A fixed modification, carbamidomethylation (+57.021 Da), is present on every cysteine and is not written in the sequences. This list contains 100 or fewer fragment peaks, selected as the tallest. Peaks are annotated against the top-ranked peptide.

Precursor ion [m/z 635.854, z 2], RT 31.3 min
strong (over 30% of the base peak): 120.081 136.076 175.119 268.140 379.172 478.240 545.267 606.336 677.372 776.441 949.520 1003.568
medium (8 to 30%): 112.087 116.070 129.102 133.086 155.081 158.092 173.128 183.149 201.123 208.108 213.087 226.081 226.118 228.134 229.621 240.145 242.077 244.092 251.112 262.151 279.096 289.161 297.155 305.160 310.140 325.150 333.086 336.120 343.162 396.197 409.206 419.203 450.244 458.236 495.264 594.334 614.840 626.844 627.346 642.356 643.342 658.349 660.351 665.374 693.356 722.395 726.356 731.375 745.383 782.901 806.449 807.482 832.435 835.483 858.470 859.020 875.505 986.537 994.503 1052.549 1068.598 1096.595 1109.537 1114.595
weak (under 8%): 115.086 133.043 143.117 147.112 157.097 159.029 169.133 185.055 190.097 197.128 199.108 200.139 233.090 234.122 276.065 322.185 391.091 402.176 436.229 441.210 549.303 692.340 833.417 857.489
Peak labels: y1+ +R 175.12, y2+ +F 322.19, y3+ +N 436.23, y5+ +GL 606.34, y6+ +A 677.37, y7+ +V 776.44, y8+ +V 875.51, y9+ +Q 1003.57, b2+ +[Gln->pyro-Glu]-QR 268.14, b3+ +Q 396.20, b4+ +V 495.26, b5+ +V 594.33, b6+ +A 665.37, b7+ +G 722.40, b8+ +L 835.48, b9+ +N 949.52, b10+ +F 1096.60, y1-NH3+ 158.09, y2-NH3+ 305.16, y3-NH3+ 419.20, y6-NH3+ 660.35, y9-NH3+ 986.54, b2-NH3+ 251.11, b3-NH3+ 379.17, b4-NH3+ 478.24, b5-NH3++ 289.16, a2+ 240.15, a8+ 807.48, a10+ 1068.60, precursor-H2O++ 626.84, precursor-NH3++ 627.35, int QV-CO 200.14, int QV 228.13, immonium R-NH3 112.09, immonium F 120.08
Top hit: [Gln->pyro-Glu]-QRQVVAGLNFR [0.99]
Modified residues: cyclisation to pyroglutamate on the N-terminus | Neutral mass: 1269.693 Da | Order taken from the database: Q1-R2

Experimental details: The biological source of the sample is Homo sapiens. Recorded for this sample: material: urine; clinical group: healthy; extract: protein fraction (ultrafiltration retentate, digested); fraction: fraction 3-5; method: LC-MS/MS, Q Exactive. Fragment ions were generated by HCD.